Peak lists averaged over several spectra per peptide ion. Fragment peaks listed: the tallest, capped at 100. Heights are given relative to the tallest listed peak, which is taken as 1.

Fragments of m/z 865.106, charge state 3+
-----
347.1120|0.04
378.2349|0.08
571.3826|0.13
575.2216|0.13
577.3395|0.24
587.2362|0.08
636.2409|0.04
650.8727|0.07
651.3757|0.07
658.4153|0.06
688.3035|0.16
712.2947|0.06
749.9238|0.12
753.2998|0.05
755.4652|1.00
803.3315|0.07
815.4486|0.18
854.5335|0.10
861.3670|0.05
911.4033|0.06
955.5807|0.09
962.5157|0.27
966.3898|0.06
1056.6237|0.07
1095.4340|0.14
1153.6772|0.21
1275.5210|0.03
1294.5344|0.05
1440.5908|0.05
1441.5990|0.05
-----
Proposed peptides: {"SSGDIDIDYEPTFPTTVPSAIVLR": 0.99}
Modified residues: none | Bond coverage: 14 of 23
Annotation: 347.1120 = b4, 378.2349 = y7^2, 571.3826 = y5, 575.2216 = b6, 577.3395 = y11^2, 650.8727 = y12^2, 651.3757 = y12^2 iso1, 658.4153 = y6, 688.3035 = b7, 749.9238 = y14^2, 755.4652 = y7, 803.3315 = b8, 854.5335 = y8, 955.5807 = y9, 966.3898 = b9, 1056.6237 = y10, 1095.4340 = b10, 1153.6772 = y11, 1275.5210 = b12-18, 1440.5908 = b13, 1441.5990 = b13 iso1

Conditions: The sample material stems from Zea mays. The method of fragmentation was CID.